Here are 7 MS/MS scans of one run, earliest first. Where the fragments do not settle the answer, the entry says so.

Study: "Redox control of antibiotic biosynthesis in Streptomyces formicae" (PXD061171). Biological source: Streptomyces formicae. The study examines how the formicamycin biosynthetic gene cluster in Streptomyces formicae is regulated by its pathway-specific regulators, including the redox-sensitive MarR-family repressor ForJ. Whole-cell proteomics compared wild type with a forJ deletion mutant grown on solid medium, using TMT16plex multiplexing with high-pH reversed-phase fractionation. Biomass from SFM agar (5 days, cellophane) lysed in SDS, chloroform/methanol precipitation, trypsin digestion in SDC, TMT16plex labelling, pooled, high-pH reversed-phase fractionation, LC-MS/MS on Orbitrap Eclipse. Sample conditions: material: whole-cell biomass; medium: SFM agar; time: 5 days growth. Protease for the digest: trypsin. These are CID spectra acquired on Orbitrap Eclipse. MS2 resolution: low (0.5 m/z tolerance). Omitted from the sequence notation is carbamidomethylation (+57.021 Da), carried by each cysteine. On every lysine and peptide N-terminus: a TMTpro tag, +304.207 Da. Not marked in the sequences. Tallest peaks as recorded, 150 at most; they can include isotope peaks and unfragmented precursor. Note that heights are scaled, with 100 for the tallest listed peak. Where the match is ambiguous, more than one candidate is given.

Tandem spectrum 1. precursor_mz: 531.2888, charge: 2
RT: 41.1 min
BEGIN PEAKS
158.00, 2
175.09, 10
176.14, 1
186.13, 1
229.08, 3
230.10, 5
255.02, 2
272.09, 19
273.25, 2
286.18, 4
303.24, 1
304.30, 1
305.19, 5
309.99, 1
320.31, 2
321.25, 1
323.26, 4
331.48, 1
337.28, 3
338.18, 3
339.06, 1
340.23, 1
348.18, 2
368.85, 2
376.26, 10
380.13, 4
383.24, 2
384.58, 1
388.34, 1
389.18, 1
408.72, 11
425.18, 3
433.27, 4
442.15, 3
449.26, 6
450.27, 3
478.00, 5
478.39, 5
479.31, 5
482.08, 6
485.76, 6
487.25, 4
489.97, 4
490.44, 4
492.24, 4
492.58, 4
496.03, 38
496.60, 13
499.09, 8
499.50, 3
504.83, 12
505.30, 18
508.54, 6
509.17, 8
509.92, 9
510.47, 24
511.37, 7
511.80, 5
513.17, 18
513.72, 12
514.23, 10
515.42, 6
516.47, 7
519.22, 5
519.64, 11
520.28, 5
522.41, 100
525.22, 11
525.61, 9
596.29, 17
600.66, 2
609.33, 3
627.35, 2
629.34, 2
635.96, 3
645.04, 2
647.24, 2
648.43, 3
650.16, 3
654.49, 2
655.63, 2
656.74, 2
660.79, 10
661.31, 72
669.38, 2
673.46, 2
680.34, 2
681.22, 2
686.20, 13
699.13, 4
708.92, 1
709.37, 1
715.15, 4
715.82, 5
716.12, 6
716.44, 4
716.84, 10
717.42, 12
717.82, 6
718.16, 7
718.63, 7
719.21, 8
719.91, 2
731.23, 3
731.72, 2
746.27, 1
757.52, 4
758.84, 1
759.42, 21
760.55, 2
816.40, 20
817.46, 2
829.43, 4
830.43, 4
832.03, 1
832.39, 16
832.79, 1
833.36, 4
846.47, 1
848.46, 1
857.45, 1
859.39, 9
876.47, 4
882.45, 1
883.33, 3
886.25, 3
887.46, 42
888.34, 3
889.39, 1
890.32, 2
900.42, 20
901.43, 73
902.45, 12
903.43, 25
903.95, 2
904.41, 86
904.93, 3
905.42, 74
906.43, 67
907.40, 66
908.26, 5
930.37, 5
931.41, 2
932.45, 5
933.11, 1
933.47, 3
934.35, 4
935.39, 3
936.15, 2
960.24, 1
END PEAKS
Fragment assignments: 175.09 y1; 229.08 y2-NH3; 286.18 y3-NH3; 376.26 b1; 433.27 b2; 522.41 p-H2O(2+); 596.29 b3; 629.34 y5; 686.20 y6; 759.42 b4; 760.55 b4 isotope; 816.40 b5; 817.46 b5 isotope; 887.46 b6; 888.34 b6 isotope
Leading candidate: AGYYGAR
Reliability: moderate

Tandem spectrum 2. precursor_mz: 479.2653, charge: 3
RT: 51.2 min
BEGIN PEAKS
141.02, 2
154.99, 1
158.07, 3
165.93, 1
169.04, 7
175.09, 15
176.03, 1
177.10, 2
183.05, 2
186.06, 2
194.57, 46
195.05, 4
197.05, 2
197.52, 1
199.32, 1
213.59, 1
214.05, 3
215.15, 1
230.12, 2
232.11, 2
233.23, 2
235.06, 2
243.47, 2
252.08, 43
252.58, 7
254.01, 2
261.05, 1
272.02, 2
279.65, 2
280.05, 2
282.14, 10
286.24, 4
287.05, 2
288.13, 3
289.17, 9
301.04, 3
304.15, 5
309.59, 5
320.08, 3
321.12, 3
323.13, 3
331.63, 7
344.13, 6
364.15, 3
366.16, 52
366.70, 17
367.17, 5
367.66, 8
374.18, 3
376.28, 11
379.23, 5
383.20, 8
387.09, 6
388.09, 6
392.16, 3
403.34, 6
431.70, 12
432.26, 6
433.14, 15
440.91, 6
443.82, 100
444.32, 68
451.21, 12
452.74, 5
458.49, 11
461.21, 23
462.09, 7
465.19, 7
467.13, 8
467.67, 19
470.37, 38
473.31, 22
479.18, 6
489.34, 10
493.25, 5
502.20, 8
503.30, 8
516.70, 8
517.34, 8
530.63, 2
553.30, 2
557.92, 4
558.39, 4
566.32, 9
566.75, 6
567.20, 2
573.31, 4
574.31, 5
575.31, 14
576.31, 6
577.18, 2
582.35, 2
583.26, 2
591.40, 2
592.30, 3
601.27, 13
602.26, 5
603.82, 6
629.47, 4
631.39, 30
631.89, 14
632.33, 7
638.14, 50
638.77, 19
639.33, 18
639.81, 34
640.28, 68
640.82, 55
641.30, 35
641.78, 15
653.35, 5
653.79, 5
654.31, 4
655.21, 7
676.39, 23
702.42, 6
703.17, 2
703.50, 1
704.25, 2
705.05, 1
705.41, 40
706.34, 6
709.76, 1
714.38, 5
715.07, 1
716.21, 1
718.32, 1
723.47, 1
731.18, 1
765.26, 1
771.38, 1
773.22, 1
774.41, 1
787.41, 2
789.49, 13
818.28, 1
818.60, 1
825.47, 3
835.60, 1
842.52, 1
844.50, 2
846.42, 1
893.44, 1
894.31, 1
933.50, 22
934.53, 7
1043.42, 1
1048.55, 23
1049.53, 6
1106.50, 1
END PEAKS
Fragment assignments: 175.09 y1; 194.57 y3(2+); 252.08 y4(2+); 366.16 y6(2+); 376.28 b1; 458.49 b6-H2O(2+); 461.21 a2; 467.67 b6(2+); 473.31 p-H2O(3+); 489.34 b2; 503.30 y4; 558.39 b3-H2O; 601.27 y5-NH3; 602.26 y5-NH3 isotope; 631.39 b9(2+); 705.41 b4; 706.34 b4 isotope; 933.50 b6; 934.53 b6 isotope; 1048.55 b7; 1049.53 b7 isotope
Leading candidate: ALSELDDGRR
Reliability: very high
Mods: only the fixed ones; Organism: Streptomyces formicae

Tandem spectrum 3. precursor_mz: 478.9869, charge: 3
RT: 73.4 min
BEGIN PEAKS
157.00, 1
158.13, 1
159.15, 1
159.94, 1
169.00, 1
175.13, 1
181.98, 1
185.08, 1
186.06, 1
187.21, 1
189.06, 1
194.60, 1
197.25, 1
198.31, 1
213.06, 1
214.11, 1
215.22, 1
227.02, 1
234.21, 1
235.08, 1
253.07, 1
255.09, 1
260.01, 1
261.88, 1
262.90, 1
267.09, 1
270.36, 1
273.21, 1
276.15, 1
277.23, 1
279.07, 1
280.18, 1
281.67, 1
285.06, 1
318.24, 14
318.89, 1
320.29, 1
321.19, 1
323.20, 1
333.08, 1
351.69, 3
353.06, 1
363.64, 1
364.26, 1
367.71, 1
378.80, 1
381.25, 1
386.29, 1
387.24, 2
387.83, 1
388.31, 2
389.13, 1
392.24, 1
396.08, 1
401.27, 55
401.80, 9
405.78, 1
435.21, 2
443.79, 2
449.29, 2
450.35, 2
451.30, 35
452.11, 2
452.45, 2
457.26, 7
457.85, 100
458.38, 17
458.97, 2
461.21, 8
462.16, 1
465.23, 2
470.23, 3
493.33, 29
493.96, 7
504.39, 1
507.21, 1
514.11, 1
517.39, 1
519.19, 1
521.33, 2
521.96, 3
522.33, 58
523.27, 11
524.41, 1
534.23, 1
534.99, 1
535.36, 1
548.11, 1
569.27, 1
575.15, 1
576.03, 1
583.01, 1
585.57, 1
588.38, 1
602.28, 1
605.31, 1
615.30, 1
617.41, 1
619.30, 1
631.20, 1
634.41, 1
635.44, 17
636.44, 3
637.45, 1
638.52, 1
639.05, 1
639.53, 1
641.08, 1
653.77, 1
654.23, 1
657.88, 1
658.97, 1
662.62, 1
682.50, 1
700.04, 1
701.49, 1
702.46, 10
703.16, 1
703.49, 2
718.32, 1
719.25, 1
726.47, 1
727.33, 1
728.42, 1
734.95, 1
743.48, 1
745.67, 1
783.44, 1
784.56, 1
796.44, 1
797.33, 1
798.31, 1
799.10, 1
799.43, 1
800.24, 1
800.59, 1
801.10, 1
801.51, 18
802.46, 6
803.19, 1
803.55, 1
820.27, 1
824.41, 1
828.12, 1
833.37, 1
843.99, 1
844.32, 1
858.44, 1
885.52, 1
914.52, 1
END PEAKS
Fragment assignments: none made
Leading candidate: none found

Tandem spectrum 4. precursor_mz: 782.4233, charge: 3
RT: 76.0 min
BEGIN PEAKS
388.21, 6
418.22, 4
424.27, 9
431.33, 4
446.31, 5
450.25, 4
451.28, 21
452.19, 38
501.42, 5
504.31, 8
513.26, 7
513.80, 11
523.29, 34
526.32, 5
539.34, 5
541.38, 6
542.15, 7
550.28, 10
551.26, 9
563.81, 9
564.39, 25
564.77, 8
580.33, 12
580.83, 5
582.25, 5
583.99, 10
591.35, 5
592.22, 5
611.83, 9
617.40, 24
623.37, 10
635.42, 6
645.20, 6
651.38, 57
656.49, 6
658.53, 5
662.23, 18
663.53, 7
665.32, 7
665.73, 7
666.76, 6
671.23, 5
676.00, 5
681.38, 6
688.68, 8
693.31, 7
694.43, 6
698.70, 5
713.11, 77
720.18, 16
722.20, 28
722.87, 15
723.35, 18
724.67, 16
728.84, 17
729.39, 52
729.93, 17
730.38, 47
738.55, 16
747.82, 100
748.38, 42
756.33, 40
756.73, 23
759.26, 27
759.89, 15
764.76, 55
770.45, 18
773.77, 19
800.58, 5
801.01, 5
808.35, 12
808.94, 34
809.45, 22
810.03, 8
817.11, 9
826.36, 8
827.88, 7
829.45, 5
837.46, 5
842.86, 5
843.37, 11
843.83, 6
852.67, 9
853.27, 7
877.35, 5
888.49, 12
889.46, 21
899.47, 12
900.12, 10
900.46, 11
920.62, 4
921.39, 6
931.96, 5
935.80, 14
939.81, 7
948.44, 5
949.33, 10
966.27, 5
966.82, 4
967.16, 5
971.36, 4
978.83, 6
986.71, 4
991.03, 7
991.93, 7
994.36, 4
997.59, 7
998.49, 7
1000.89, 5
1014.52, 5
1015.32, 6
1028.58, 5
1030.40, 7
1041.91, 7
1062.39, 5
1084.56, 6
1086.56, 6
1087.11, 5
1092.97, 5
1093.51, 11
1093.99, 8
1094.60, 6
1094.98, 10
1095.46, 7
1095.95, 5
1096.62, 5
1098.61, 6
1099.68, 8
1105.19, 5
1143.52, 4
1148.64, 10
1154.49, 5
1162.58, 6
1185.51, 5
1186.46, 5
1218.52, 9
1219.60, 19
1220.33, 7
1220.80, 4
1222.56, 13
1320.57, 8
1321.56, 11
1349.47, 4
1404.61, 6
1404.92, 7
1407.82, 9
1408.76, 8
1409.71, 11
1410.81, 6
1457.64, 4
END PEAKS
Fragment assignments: none made
Leading candidate: no peptide assigned

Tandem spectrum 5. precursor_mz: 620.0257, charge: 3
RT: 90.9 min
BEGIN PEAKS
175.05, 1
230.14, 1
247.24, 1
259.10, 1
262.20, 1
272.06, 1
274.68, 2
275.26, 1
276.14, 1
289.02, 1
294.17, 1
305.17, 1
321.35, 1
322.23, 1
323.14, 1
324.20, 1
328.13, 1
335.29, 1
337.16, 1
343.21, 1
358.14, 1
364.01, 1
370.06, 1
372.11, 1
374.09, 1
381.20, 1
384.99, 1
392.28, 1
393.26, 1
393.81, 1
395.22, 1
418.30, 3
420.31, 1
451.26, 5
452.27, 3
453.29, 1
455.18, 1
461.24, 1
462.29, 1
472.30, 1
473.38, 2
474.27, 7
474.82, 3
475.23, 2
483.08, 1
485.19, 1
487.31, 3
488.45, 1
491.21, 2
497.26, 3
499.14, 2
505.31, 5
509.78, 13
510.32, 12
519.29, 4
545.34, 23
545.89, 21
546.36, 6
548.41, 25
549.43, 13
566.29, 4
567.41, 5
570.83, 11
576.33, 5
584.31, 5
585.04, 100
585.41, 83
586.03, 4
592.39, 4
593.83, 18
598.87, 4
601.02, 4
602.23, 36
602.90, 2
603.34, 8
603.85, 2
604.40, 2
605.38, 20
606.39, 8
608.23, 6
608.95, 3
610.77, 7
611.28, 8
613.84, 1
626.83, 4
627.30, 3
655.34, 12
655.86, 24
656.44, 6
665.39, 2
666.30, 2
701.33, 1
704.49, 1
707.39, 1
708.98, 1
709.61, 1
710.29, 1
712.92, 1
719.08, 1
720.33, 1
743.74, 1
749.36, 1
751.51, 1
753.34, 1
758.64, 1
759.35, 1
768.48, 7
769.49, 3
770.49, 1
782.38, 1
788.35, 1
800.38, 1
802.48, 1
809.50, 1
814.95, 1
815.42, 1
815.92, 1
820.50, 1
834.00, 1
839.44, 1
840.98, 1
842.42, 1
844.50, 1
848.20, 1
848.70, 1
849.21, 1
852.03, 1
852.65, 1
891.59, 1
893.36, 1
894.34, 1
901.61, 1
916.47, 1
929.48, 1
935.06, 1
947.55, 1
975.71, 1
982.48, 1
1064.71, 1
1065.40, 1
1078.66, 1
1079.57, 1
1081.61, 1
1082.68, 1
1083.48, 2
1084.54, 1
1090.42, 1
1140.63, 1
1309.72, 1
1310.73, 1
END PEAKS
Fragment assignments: none made
Leading candidate: unknown

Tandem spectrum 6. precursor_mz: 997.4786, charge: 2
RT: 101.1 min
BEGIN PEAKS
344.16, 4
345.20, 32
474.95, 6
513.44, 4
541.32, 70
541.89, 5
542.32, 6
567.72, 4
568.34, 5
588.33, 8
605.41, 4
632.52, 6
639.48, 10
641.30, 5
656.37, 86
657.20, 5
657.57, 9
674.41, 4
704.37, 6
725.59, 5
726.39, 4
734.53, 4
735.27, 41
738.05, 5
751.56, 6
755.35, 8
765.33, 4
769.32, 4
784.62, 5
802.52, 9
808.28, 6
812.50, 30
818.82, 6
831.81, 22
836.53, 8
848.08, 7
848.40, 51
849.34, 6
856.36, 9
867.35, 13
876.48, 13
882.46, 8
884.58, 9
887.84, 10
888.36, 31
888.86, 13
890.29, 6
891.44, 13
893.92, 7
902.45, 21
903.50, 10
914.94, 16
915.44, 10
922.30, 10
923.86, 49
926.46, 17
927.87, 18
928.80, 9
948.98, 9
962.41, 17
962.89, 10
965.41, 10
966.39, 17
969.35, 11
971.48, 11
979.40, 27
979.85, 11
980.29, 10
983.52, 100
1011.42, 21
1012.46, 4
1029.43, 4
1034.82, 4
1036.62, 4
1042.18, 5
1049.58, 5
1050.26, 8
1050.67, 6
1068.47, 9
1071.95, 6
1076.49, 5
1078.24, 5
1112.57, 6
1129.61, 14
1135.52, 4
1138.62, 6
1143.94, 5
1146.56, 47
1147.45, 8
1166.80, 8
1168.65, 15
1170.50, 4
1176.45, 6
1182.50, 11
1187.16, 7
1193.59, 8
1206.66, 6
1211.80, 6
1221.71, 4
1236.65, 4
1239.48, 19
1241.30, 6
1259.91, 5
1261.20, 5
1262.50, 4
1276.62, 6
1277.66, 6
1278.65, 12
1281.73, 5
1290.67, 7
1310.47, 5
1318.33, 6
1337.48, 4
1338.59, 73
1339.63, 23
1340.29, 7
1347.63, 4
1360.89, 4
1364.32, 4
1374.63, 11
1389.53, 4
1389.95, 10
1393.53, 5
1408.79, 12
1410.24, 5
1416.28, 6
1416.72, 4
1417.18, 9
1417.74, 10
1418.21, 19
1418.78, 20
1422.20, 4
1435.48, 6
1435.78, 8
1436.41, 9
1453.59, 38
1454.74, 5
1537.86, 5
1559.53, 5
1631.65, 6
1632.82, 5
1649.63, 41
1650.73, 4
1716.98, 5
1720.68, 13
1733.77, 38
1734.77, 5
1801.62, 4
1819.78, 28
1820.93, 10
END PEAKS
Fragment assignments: none made
Leading candidate: unidentified

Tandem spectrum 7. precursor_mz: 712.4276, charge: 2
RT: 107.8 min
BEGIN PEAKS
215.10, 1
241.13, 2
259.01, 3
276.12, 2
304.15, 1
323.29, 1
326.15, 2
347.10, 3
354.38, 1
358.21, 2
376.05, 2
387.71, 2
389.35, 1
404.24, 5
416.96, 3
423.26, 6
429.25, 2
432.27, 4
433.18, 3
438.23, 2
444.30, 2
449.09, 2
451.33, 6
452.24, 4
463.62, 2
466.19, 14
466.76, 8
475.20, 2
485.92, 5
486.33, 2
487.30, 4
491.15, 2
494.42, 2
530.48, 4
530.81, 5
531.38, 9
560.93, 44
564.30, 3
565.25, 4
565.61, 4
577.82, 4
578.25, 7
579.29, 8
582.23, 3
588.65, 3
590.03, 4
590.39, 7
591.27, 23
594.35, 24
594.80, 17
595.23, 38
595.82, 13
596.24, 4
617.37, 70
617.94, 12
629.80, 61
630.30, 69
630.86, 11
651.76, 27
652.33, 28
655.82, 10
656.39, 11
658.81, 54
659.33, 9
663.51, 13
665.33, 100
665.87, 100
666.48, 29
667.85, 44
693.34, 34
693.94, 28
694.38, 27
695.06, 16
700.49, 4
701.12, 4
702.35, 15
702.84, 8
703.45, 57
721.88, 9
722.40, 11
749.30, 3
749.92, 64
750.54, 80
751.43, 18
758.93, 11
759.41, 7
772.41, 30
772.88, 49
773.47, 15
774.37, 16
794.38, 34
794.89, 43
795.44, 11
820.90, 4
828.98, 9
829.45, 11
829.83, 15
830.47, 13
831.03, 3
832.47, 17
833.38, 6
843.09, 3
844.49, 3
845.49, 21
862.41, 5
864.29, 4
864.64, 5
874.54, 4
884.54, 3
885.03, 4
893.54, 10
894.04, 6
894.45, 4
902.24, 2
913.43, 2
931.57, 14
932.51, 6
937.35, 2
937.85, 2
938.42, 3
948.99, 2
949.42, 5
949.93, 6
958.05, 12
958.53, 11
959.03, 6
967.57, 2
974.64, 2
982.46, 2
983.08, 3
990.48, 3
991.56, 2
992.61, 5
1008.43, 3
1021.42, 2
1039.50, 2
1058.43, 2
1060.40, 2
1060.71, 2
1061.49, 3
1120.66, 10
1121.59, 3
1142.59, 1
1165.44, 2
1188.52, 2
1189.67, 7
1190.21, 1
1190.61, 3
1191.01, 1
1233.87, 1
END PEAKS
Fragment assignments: none made
Leading candidate: unassigned